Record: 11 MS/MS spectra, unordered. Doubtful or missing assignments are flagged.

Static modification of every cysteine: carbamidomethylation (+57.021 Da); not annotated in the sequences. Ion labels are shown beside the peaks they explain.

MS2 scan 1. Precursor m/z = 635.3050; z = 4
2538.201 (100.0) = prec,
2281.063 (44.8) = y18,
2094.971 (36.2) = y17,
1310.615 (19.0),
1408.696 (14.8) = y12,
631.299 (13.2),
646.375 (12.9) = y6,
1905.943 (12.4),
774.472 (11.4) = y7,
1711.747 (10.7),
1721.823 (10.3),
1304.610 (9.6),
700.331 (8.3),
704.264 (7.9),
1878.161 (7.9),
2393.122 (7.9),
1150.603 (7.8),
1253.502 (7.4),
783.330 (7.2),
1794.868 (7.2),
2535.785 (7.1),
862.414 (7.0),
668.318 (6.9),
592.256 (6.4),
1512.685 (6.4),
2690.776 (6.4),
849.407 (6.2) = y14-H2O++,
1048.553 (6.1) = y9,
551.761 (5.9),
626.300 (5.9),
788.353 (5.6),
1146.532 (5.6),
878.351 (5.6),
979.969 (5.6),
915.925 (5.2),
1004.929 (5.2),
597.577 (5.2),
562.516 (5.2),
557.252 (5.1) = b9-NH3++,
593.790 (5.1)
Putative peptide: GSIWHKNCFVCTNCKDIIGTK 90%
Cleavages seen: 6 of 20
Protein match: Four and a half LIM domains 4 (Fhl4, Q8CDC8)
Protein positions: 118-138
Species: Mus musculus

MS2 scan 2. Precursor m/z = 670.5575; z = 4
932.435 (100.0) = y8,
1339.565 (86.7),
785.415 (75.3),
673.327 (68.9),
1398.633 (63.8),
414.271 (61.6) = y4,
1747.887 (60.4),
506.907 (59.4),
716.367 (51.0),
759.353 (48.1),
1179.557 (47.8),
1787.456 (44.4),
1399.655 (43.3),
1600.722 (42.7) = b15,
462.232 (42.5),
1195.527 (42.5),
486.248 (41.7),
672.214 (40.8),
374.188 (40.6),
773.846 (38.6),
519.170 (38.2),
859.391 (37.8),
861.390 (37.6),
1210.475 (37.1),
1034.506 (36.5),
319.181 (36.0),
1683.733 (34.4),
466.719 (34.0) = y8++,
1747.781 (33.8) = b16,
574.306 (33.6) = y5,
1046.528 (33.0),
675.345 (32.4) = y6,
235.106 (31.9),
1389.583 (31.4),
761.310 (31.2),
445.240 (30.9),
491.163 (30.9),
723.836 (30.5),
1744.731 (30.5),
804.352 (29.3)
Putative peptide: MAHQLGHSLGMQHDGFPCTCPLGK 60% or something else 40%

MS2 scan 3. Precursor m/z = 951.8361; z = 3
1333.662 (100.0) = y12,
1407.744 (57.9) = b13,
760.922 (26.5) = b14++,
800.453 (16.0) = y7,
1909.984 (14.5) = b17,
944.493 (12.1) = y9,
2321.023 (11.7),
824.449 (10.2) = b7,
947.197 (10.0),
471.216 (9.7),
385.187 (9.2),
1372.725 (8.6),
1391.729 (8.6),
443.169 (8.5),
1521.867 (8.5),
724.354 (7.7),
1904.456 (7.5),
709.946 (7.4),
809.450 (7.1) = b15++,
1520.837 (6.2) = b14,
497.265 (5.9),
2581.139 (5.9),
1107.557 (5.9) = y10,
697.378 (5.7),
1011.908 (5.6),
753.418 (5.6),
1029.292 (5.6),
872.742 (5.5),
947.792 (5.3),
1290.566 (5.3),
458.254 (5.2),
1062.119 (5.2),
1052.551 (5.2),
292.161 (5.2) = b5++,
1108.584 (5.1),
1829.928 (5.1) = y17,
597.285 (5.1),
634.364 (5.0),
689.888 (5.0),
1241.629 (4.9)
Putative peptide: VKEEPLQLSPTANIPEYGSPISEVQK 90%
Cleavages seen: 9 of 25
Protein match: Protein FAM221B (Fam221b, Q8C627)
Protein positions: 126-151
Species: Mus musculus

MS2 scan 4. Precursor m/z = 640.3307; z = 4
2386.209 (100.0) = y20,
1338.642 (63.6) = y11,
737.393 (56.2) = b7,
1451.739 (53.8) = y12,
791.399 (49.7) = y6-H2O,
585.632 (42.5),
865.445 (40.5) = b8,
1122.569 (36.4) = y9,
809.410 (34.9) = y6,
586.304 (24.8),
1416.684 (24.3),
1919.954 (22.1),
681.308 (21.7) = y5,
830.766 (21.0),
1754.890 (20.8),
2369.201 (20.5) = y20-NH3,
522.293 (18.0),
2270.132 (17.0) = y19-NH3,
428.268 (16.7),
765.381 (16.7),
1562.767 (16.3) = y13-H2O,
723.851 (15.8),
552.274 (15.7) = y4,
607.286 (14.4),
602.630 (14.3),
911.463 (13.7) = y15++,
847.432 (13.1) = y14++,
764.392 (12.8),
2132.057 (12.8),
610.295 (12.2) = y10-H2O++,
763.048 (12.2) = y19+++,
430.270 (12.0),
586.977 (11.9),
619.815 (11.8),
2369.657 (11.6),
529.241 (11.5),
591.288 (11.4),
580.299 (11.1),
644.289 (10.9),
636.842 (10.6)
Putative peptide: ATVRPPDQLELTDAELKEEFTR 99%
Cleavages seen: 10 of 21
Protein match: Dynein axonemal intermediate chain 1 (Dnai1, Q8C0M8)
Protein positions: 40-61
Species: Mus musculus

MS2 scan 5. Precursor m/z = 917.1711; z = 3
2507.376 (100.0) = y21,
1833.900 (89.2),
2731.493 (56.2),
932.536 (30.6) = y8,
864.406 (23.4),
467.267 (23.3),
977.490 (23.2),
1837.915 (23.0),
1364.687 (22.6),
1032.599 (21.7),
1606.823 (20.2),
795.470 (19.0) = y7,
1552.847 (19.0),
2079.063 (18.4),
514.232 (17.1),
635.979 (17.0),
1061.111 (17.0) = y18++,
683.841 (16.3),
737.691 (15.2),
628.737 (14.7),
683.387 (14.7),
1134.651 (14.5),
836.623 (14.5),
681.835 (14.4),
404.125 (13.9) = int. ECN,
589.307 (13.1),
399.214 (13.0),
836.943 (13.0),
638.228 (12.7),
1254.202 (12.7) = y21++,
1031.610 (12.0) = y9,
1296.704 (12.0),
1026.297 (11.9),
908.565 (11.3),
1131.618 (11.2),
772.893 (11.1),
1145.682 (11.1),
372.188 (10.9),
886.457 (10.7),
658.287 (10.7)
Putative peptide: ELPECNHLLLSWLIVHLDHVIAK 60% or something else 40%

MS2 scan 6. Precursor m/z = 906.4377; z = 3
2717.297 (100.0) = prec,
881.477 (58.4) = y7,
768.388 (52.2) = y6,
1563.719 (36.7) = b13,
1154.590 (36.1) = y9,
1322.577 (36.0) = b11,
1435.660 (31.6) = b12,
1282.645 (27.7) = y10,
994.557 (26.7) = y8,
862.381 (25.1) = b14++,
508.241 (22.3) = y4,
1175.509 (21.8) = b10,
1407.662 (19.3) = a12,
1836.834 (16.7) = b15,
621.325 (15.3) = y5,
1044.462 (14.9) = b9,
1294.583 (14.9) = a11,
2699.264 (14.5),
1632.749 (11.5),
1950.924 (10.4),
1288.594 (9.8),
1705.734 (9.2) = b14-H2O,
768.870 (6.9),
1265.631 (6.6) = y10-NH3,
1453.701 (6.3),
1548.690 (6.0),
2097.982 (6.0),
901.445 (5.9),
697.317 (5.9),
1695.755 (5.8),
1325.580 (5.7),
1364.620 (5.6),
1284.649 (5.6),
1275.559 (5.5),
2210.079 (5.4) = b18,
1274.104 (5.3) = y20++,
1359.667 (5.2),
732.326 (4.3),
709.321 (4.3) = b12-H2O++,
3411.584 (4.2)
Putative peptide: AVSENHKDYMFLQCILFITEMK 99%
Cleavages seen: 11 of 21
Protein match: Serine/threonine-protein phosphatase 2A activator (Ptpa, P58389)
Protein positions: 243-264
Species: Mus musculus

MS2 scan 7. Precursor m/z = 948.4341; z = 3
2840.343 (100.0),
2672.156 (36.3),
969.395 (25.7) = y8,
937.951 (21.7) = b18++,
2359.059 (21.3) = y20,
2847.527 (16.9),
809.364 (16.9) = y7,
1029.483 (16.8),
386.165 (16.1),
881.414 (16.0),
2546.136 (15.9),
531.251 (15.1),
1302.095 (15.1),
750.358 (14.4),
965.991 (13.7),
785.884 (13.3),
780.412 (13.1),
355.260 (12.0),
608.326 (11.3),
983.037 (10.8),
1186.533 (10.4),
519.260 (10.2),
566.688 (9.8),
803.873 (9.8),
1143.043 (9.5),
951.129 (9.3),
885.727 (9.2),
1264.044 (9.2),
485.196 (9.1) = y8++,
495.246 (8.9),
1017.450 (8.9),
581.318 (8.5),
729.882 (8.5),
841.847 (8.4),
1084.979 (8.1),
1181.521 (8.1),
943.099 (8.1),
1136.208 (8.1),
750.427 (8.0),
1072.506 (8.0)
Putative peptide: AVAGDASESALLKCIEVCCGSVMEMR 60% or something else 40%

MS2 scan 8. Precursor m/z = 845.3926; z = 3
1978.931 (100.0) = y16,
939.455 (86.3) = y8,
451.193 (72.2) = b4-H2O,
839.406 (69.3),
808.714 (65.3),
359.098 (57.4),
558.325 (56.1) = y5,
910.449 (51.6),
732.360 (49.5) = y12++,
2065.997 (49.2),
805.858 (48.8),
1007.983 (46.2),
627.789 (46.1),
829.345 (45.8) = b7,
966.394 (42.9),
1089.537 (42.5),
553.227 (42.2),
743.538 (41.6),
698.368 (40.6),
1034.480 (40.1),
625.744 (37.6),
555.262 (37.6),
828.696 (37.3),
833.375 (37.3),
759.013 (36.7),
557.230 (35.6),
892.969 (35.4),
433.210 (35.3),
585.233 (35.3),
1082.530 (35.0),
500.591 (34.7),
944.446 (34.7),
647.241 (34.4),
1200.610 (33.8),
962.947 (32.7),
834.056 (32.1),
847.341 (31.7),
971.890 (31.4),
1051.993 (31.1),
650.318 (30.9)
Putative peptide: EPNQSCINQYTFIHEDPNTVK 90%
Cleavages seen: 5 of 20
Protein match: Inactive ribonuclease-like protein 10 (Rnase10, Q9D5A9)
Protein positions: 123-143
Species: Mus musculus

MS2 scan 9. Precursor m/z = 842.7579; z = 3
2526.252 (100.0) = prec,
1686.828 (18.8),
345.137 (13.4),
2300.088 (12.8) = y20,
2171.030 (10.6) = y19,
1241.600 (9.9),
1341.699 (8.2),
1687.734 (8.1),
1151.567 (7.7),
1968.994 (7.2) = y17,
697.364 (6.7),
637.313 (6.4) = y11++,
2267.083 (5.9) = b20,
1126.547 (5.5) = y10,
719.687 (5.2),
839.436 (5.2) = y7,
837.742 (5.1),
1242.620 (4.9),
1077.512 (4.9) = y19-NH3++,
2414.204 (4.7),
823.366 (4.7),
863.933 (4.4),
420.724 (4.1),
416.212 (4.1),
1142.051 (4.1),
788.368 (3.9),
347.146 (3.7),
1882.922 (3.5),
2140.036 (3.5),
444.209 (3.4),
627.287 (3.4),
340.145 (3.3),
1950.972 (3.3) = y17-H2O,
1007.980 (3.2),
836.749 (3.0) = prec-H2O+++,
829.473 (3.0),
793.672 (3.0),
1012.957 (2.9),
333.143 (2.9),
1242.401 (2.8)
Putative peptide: LLESDSRPQNLFSAEHGQEQLK 90%
Cleavages seen: 7 of 21

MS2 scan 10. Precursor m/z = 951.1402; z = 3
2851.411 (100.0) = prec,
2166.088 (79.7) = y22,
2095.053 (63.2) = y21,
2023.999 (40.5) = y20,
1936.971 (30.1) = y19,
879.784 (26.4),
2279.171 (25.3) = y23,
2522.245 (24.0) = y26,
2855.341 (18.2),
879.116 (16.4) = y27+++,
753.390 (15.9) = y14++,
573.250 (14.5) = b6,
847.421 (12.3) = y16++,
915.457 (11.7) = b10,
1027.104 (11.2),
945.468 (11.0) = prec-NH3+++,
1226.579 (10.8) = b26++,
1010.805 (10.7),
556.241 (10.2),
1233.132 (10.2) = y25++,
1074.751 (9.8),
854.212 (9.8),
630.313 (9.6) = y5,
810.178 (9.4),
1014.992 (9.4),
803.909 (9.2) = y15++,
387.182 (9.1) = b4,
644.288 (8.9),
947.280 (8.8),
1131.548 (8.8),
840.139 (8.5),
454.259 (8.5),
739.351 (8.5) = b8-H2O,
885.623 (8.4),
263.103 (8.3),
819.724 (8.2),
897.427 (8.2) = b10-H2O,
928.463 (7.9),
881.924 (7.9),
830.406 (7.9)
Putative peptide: SEIGGELAASSGVSTPGSVGHDIITEQPR 90%
Cleavages seen: 13 of 28
Protein match: Huntingtin (Htt, P42859)
Protein positions: 451-479
Species: Mus musculus

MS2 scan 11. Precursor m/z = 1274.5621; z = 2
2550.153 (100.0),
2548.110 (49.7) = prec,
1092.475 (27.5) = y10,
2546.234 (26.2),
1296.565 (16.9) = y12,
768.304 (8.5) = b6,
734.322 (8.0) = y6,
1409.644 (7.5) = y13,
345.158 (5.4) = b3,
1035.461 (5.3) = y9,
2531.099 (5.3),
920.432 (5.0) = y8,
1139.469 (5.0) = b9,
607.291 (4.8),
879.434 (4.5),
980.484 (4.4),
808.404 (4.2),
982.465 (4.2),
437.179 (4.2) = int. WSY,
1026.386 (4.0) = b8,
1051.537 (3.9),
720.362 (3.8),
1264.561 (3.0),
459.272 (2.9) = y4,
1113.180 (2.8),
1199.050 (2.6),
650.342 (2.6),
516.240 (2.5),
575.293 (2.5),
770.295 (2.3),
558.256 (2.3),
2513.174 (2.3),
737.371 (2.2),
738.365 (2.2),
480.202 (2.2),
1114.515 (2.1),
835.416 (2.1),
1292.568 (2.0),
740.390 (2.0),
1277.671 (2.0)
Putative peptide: AWSYMEEEILGFGDSVCDNLGR 90%
Cleavages seen: 10 of 21
Protein match: Acrosin-binding protein (Acrbp, Q3V140)
Protein positions: 342-363
Species: Mus musculus

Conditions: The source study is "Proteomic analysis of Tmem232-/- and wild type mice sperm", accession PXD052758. The origin of the sample is Mus musculus. Proteins were digested with trypsin. What were the spectra measured on? timsTOF Pro. The software merged each recognised isotope cluster into one peak at charge 1.